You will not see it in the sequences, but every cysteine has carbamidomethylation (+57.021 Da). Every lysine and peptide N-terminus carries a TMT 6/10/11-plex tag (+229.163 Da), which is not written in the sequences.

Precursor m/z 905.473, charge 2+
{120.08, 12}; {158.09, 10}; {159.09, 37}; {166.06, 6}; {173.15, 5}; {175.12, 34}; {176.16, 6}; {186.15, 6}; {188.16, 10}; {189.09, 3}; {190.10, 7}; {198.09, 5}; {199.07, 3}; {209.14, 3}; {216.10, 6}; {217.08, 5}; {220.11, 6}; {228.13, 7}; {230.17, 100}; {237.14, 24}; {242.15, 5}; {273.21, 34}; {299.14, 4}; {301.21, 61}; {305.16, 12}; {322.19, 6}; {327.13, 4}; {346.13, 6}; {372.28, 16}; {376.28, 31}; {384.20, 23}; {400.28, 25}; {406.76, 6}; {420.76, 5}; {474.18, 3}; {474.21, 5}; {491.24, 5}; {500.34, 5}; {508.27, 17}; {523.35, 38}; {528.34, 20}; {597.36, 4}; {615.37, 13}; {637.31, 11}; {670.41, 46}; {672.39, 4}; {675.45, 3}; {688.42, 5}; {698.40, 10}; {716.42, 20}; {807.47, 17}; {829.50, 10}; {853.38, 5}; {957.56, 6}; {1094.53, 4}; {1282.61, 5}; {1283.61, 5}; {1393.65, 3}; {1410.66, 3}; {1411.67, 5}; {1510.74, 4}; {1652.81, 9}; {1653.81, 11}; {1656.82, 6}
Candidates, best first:
- AVQSTLQSEEWFR (confidence 99%)
PTMs: only the fixed ones; Elemental formula: C78[13C]4H125N20[15N]O25; Calculated monoisotopic mass: 1808.9260 Da; Share of listed intensity explained: 66%; Cleavages seen: 11 of 12; Measured neutral mass: 1808.931 Da
Fragment ions: intact tag (230.17), b1 (301.21), imm(W) (159.09), y1 (175.12), a1 (273.21), b2 (400.28), b3 (528.34), b5 (716.42), y3 (508.27), a2 (372.28), b4 (615.37), imm(F) (120.08), y2-NH3 (305.16), y4 (637.31), b6 (829.50), b5-H2O (698.40), y1-NH3 (158.09), int. VQ (228.13), y2 (322.19), b7 (957.56), int. QS (216.10), int. SEE (346.13), y6 (853.38), a3 (500.34), int. LQ (242.15), int. QS-H2O (198.09), y10 iso1 (1283.61), y11 iso1 (1411.67), int. SE (217.08), a5 (688.42), y3-NH3 (491.24), y10 (1282.61), y8 (1094.53), b4-H2O (597.36), int. ST (189.09), y11-NH3 (1393.65), y11 (1410.66), int. QSEE (474.18), int. SE-H2O (199.07)

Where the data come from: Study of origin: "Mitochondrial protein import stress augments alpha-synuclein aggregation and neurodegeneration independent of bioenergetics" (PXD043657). The analysed material came from Mus musculus. Triton X-100 insoluble spinal cord fraction, EasyPep trypsin/Lys-C digestion, TMT labelling, pooled, high-pH reversed-phase fractionation into 8 fractions, 135 min nanoLC gradient, Orbitrap Fusion Lumos, MS2 at 50k resolution. Conditions of this sample: material: spinal cord, Triton X-100 insoluble fraction; extract: 0.5% Triton X-100 insoluble fraction. Digest: trypsin. Tandem mass spectra were obtained on Orbitrap Fusion Lumos.